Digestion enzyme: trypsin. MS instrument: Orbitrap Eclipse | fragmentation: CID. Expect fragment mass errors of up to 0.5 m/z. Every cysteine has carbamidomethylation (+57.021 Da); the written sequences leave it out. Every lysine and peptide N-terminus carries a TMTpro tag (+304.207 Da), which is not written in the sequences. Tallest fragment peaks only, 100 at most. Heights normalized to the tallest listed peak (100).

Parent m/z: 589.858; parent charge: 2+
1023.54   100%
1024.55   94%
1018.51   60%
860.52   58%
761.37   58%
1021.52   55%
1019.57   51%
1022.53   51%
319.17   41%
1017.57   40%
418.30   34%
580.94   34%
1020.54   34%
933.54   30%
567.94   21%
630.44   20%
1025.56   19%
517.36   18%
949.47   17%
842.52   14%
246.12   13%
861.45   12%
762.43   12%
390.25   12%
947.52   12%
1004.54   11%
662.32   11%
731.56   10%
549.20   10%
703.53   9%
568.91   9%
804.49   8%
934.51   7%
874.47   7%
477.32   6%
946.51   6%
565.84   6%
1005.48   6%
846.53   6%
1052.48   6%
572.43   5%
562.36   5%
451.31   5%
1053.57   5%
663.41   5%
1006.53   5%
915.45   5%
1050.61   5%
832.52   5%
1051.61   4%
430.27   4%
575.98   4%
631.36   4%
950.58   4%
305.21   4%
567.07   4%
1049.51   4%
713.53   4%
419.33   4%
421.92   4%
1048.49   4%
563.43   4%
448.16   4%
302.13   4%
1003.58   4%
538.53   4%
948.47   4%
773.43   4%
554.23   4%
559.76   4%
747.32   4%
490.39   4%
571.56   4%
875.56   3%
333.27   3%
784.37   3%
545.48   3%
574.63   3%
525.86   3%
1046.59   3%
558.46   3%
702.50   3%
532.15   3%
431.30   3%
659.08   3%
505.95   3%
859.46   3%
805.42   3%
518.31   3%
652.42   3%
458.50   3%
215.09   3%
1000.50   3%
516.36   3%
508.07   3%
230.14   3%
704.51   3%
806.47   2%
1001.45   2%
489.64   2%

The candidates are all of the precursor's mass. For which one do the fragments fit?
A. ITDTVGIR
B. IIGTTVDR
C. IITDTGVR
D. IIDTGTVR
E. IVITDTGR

Answer: E
b and y ions that find a matching peak: 4 for A, 5 for B, 4 for C, 5 for D and 12 for E.

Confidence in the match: 99%
Ions assigned: 333.27 is y3, 448.16 is y4, 549.20 is y5, 662.32 is y6, 761.37 is y7, 418.30 is b1, 517.36 is b2, 630.44 is b3, 731.56 is b4, 846.53 is b5, 947.52 is b6, 1004.54 is b7, 215.09 is y2-17, 430.27 is y4-18, 713.53 is b4-18, 390.25 is a1, 703.53 is a4, 580.94 is prec-18^2, 419.33 is b1 M+1, 518.31 is b2 M+1, 631.36 is b3 M+1, 663.41 is y6 M+1, 762.43 is y7 M+1, 948.47 is b6 M+1, 1005.48 is b7 M+1